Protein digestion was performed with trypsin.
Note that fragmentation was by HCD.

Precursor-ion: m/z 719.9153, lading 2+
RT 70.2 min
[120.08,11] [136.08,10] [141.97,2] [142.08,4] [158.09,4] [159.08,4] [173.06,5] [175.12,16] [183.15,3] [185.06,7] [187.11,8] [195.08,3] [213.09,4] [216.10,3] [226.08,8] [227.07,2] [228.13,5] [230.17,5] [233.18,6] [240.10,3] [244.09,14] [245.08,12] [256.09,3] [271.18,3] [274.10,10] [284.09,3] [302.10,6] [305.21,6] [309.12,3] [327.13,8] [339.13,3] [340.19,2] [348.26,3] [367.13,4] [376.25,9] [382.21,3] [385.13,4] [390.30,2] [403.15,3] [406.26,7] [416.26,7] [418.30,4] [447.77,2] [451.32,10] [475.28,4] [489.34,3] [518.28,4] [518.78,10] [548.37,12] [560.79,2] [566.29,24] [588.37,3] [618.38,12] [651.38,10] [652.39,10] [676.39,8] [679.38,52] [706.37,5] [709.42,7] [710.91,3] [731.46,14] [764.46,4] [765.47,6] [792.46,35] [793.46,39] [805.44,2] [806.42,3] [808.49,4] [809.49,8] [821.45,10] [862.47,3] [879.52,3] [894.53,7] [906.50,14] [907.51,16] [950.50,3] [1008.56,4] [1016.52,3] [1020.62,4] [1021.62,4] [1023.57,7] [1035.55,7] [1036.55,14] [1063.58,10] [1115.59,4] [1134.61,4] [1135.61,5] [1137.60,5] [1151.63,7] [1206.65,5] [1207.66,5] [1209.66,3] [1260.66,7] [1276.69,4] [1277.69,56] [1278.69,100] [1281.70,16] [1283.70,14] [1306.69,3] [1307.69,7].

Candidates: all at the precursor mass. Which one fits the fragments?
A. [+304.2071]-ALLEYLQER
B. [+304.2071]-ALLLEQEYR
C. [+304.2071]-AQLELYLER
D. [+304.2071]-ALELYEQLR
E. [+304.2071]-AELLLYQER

D

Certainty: confident, 99%
Assigned peaks:
mz,ion
175.12,y1
731.46,b4
618.38,b3
821.45,y6
136.08,Y immonium
1063.58,y8
376.25,b1
1023.57,b6
416.26,y3
1151.63,b7
894.53,b5
305.21,intact tag
158.09,y1-NH3
710.91,precursor-H2O++
489.34,b2
950.50,y7
348.26,a1
271.18,y2-NH3